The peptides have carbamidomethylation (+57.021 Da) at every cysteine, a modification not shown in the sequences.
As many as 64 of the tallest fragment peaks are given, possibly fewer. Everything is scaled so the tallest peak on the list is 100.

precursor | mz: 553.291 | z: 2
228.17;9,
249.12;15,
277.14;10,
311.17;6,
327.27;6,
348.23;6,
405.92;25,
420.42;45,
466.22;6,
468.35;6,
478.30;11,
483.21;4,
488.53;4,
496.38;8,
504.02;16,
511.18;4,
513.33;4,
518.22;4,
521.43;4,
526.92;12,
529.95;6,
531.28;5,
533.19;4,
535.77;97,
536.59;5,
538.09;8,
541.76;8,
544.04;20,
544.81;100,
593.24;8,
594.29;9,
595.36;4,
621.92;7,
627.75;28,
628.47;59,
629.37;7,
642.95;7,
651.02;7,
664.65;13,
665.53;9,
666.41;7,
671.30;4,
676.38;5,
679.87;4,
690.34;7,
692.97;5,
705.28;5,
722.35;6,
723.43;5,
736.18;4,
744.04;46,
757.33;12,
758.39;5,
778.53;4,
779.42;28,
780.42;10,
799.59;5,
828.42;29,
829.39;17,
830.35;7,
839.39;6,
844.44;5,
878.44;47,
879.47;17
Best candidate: VKVWDMATR
Estimated probability: 0.99
PTMs: none
Elemental formula: C49H80N14O13S
Protein match: Uncharacterized protein (CHLRE_11g468377v5, A0A2K3D855)
Species: Chlamydomonas reinhardtii
Order not fixed by the main ion series: M6-R9
Identified fragments:
228.17,b2
327.27,b3
478.30,y4
496.38,b4-NH3
504.02,y8^2+
513.33,b4
593.24,y5
628.47,b5
629.37,b5 13C
779.42,y6
780.42,y6 13C
878.44,y7
879.47,y7 13C

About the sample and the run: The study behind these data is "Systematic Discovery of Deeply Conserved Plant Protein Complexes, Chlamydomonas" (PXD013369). The sample comes from Chlamydomonas reinhardtii. Experimental condition: run type: fraction series; strain: UTEX 2337 (cell wall-less); material: whole cells; extract: nuclear extract (CelLytic PN kit); method: size exclusion fractionation (BioSep-SEC-s4000), Orbitrap Fusion; fraction: 34. The peptides come from proteins digested with trypsin. The fragment scans are low resolution (about ±0.5 m/z).